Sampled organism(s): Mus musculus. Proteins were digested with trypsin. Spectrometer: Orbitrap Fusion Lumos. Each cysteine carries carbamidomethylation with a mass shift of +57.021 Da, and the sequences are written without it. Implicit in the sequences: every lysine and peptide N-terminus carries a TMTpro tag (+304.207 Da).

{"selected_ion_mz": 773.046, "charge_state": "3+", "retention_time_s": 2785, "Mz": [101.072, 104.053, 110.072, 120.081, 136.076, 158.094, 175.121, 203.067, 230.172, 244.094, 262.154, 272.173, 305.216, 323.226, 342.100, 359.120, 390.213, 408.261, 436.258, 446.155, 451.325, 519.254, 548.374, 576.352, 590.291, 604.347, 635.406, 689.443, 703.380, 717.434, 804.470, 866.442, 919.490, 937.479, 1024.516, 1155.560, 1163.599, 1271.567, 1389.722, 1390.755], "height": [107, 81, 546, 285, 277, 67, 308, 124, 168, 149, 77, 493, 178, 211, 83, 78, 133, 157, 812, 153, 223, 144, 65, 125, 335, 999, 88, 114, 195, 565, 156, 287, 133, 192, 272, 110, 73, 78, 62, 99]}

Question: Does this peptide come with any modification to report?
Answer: No, none to report.

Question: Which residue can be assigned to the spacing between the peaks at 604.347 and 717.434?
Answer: The difference is 113.087, which corresponds to leucine or isoleucine (L/I), residue mass 113.084.

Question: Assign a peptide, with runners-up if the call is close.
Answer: MPAISDQDMSAYLAEQSR - confident

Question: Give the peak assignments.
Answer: 175.121 y1 +R, 262.154 y2 +S, 390.213 y3 +Q, 519.254 y4 +E, 590.291 y5 +A, 703.380 y6 +L, 866.442 y7 +Y, 937.479 y8 +A, 1024.516 y9 +S, 1155.560 y10 +M, 436.258 b1 +M, 604.347 b3 +PA, 717.434 b4 +I, 804.470 b5 +S, 919.490 b6 +D, 158.094 y1-NH3, 408.261 a1, 576.352 a3, 689.443 a4, 203.067 int(SD), 244.094 int(DQ), 359.120 int(DQD), 446.155 int(SDQD), 101.072 immonium Q, 104.053 immonium M, 136.076 immonium Y, 305.216 intact tag

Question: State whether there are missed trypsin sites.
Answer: The peptide contains none.